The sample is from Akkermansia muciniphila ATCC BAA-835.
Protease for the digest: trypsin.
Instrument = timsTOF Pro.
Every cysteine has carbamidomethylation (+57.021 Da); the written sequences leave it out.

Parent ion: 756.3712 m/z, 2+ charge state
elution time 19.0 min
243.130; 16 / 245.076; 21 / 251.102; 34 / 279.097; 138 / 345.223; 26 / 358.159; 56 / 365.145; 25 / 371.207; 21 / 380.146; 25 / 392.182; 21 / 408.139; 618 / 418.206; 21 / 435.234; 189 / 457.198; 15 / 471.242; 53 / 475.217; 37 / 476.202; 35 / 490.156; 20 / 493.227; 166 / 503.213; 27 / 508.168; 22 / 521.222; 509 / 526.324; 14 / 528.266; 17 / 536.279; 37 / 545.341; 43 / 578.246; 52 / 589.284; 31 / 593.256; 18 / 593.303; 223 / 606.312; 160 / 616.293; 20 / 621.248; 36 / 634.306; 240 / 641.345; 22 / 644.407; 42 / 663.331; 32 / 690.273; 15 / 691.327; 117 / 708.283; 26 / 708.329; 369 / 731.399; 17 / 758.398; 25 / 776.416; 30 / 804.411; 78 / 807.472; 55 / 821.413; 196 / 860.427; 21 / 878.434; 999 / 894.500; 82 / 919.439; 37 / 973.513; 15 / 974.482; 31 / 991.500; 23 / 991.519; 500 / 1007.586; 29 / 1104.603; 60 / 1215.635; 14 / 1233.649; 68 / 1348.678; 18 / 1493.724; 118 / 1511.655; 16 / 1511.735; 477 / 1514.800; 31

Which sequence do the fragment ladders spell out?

Charge 2+ and m/z 756.3712 put the neutral mass of the precursor at 1510.728 Da.

y series, read from the C-terminus, starting from water plus a proton (19.018):
y(n) 435.234: +416.216 = a stretch that the mass alone does not identify
y(n) 536.279: +101.045 = T
y(n) 593.303: +57.024 = G
y(n) 708.329: +115.026 = D
y(n) 821.413: +113.084 = L/I
y(n) 878.434: +57.021 = G
y(n) 991.519: +113.085 = L/I
y(n) 1104.603: +113.084 = L/I
y(n) 1233.649: +129.046 = E
y(n) 1348.678: +115.029 = D
From the last y ion to the intact peptide (MH+): 163.06 = Y

The b ladder begins at 1.007 (a proton) and is read from the N-terminus:
b2 279.097: +278.090 = maybe D + Y, or F + M, or M + M(+15.99); order not shown
b3 408.139: +129.042 = E
b4 521.222: +113.083 = L/I
b5 634.306: +113.084 = L/I
b6 691.327: +57.021 = G
b7 804.411: +113.084 = L/I
b8 919.439: +115.028 = D

Combined: YDELLGLDGT<gap 416.216>. These steps give only the mass of each gap. I and L are not distinguished.

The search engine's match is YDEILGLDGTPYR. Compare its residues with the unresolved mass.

416.216 Da is PYR, whose residues add up to 416.217.
Peptide mass: 1510.730 Da (calculated).

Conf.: 99%
Marked peaks: 435.234 = y(3); 536.279 = y(4); 593.303 = y(5); 708.329 = y(6); 821.413 = y(7); 878.434 = y(8); 991.519 = y(9); 1104.603 = y(10); 1233.649 = y(11); 1348.678 = y(12); 279.097 = b(2); 408.139 = b(3); 521.222 = b(4); 634.306 = b(5); 691.327 = b(6); 804.411 = b(7); 919.439 = b(8); 418.206 = y(3)-NH3; 860.427 = y(8)-H2O; 973.513 = y(9)-H2O; 1215.635 = y(11)-H2O; 503.213 = b(4)-H2O; 616.293 = b(5)-H2O; 251.102 = a(2); 380.146 = a(3); 493.227 = a(4); 606.312 = a(5); 663.331 = a(6); 776.416 = a(7); 1511.735 = p; 245.076 = int. DE; 358.159 = int. DEI; 471.242 = int. DEIL